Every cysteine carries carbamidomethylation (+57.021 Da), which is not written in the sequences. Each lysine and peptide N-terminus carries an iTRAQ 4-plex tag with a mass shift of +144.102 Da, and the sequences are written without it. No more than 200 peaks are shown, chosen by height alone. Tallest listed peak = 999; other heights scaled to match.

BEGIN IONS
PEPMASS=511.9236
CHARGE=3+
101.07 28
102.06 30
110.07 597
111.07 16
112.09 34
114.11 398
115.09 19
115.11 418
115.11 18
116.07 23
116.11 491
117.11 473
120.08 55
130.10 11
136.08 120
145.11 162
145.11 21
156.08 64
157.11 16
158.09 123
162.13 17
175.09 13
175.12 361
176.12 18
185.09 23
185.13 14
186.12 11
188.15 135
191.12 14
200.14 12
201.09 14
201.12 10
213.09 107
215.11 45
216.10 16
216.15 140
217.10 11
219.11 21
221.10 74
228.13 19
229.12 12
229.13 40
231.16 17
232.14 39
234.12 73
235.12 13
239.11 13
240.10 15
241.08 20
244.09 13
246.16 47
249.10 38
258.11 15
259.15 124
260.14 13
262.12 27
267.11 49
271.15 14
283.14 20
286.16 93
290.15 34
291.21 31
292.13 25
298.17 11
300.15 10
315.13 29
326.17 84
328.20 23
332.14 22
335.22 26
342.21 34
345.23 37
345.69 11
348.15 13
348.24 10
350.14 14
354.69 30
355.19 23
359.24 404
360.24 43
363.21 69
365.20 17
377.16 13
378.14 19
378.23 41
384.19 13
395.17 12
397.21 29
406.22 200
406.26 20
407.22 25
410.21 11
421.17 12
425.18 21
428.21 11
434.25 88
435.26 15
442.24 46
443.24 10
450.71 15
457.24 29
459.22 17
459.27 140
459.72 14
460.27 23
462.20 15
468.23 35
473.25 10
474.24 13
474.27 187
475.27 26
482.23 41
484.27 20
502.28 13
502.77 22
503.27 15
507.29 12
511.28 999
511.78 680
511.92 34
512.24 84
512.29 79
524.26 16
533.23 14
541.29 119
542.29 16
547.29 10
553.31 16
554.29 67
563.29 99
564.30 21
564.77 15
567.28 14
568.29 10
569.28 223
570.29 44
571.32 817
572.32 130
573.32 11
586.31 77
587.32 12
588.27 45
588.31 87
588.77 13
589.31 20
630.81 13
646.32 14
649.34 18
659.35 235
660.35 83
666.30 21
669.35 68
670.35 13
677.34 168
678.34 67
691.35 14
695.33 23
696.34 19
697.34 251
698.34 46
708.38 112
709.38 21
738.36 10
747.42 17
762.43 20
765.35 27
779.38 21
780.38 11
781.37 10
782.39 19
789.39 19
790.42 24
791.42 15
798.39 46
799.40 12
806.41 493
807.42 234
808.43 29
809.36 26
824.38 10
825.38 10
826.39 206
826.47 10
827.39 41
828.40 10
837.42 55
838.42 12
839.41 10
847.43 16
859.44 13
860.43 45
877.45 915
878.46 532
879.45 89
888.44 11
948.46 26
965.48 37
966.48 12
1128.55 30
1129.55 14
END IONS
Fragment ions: 175.12 is y1+, 246.16 is y2+, 359.24 is y3+, 474.27 is y4+, 571.32 is y5+, 286.16 is y5++, 708.38 is y6+, 354.69 is y6++, 837.42 is y7+, 965.48 is y8+, 1128.55 is y9+, 564.77 is y9++, 259.15 is b1+, 406.22 is b2+, 569.28 is b3+, 697.34 is b4+, 826.39 is b5+, 482.23 is b6++, 588.27 is b8++, 157.11 is y1-H2O+, 158.09 is y1-NH3+, 229.13 is y2-NH3+, 342.21 is y3-NH3+, 457.24 is y4-NH3+, 553.31 is y5-H2O+, 554.29 is y5-NH3+, 691.35 is y6-NH3+, 345.69 is y6-H2O++, 410.21 is y7-H2O++, 948.46 is y8-NH3+, 474.24 is y8-H2O++, 809.36 is b5-NH3+, 231.16 is a1+, 378.23 is a2+, 541.29 is a3+, 669.35 is a4+, 798.39 is a5+, 511.92 is prec+++, 185.09 is internal-PD-CO, 185.13 is internal-LA, 201.12 is internal-DL-CO, 213.09 is internal-PD, 229.12 is internal-DL, 235.12 is internal-HP, 239.11 is internal-EH-CO, 240.10 is internal-QE-H2O, 249.10 is internal-EH-H2O, 258.11 is internal-QE, 267.11 is internal-EH, 292.13 is internal-YQ, 300.15 is internal-DLA, 326.17 is internal-PDL, 350.14 is internal-HPD, 377.16 is internal-QEH-H2O, 395.17 is internal-QEH, 397.21 is internal-PDLA, 421.17 is internal-YQE, 101.07 is Imm-Q, 102.06 is Imm-E, 110.07 is Imm-H, 112.09 is Imm-R-NH3, 120.08 is Imm-F, 136.08 is Imm-Y, 145.11 is intact tag, 114.11 is reporter ion, 115.11 is reporter ion, 115.11 is reporter ion, 116.11 is reporter ion, 117.11 is reporter ion, 111.07 is Imm-H isotope, 176.12 is y1+ isotope, 355.19 is y6++ isotope, 360.24 is y3+ isotope, 407.22 is b2+ isotope, 475.27 is y4+ isotope, 542.29 is a3+ isotope, 570.29 is b3+ isotope, 572.32 is y5+ isotope, 573.32 is y5+ 2nd isotope, 588.77 is b8++ isotope, 670.35 is a4+ isotope, 698.34 is b4+ isotope, 709.38 is y6+ isotope, 799.40 is a5+ isotope, 827.39 is b5+ isotope, 828.40 is b5+ 2nd isotope, 838.42 is y7+ isotope, 966.48 is y8+ isotope, 1129.55 is y9+ isotope
Top hit: NFYQEHPDLAR
Confidence: 0.99
Mods: only the fixed ones; Formula: C66[13C]3H100N19[15N]O20; Precursor error: -0.3 ppm; Share of listed intensity explained: 52%; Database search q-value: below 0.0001; Neutral mass: 1532.749 Da; Residues the ladder does not order: none

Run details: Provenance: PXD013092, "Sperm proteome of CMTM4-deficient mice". The biological material was derived from Mus musculus. Proteins were subjected to digestion with trypsin. MS used: Q Exactive.